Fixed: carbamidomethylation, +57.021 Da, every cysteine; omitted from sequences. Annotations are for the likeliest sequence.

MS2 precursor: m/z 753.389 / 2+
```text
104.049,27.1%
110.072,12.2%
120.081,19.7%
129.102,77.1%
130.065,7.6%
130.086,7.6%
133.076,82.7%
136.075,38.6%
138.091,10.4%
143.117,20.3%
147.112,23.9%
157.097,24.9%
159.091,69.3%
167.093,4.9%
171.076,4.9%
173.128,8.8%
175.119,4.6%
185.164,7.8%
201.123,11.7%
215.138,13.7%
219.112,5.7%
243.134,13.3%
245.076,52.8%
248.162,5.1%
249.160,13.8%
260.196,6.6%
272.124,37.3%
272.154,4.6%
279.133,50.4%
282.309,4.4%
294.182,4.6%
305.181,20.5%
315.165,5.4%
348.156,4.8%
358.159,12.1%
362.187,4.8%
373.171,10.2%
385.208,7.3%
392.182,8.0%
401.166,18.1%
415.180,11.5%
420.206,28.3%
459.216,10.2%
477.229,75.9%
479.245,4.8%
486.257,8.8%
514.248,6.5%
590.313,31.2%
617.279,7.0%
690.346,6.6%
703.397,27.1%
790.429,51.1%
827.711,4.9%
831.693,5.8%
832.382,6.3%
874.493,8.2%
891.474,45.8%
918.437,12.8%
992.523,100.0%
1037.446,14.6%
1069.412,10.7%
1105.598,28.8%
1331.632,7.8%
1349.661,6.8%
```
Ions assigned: 147.112: y1, 248.162: y2, 305.181: y3, 420.206: y4, 477.229: y5, 590.313: y6, 703.397: y7, 790.429: y8, 891.474: y9, 992.523: y10, 1105.598: y11, 157.097: b2, 272.124: b3, 401.166: b4, 514.248: b5, 130.086: y1-NH3, 459.216: y5-H2O, 129.102: a2, 373.171: a4, 486.257: a5, 173.128: internal-SL-CO, 201.123: internal-SL, 215.138: internal-LT, 243.134: internal-EL, 245.076: internal-DE, 358.159: internal-DEL
Shortlist:
- GVDELTTSLIGN[Deamidated]GTK, probability 0.99
PTMs: deamidation on N12
Formula: C63H108N16O26
Intensity explained: 58%
Protein: Predicted Zn-dependent peptidase (SAMN05444388_101391, A0A1M5GG65)
Measured neutral mass: 1504.763 Da
Order not fixed by the main ion series: G1-V2

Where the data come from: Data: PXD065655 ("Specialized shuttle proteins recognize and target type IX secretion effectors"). The origin of the sample is Flavobacterium johnsoniae. Sample conditions: strain: CJ1827 (streptomycin-resistant derivative of ATCC 17061); material: cell lysate; medium: Casitone Yeast Extract (CYE); extract: anti-GFP co-immunoprecipitation after DSSO cross-linking. Proteolytic enzyme: trypsin. Tandem mass spectra were obtained on Q Exactive Plus. Fragment m/z values are singly charged equivalents where a charge could be assigned, and as recorded otherwise.